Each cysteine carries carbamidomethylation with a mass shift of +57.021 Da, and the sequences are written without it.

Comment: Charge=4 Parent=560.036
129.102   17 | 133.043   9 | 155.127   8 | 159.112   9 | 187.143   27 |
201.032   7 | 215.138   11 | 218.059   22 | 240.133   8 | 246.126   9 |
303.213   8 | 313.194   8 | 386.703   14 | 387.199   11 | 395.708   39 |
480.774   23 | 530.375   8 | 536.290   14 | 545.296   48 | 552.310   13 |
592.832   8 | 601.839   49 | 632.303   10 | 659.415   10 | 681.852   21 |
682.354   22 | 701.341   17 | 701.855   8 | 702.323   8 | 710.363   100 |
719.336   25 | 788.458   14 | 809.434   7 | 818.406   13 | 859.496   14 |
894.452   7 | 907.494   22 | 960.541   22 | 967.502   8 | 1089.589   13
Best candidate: KKMEDSVGCLETAEEVKRK
Reliability: 99%
Could also be: none found
Molecular formula: C92H161N27O33S2
Calculated mass: 2236.1192 Da
Backbone bonds with an ion: 13 of 18
Protein match: Myosin-9 (MYH9, P35579)
Taxon: Homo sapiens
Precursor neutral mass: 2236.115 Da
Residues whose order the peaks leave open: M3-D5, V16-K17, R18-K19
Ion assignments: 710.363 is y12^2+, 601.839 is y10^2+, 545.296 is y9^2+, 719.336 is b6, 480.774 is y8^2+, 218.059 is int. GC, 682.354 is y11^2+ iso1, 960.541 is y8, 681.852 is y11^2+, 129.102 is b2^2+, 788.458 is y6, 536.290 is y9-H2O^2+, 859.496 is y7, 818.406 is b7, 1089.589 is y9, 632.303 is b5, 659.415 is y5, 133.043 is imm. C(cam), 701.855 is y12-NH3^2+, 303.213 is y2, 592.832 is y10-H2O^2+, 530.375 is y4

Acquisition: The sample under study is from Homo sapiens. Sample conditions: extract: whole proteome; method: triplex SILAC (light/medium/heavy), basic reversed-phase fractionation, Q Exactive; silac mix: light lenalidomide 1 uM, medium lenalidomide 10 uM, heavy DMSO; fraction: 14. Proteolysis: trypsin. Precursors were fragmented using HCD.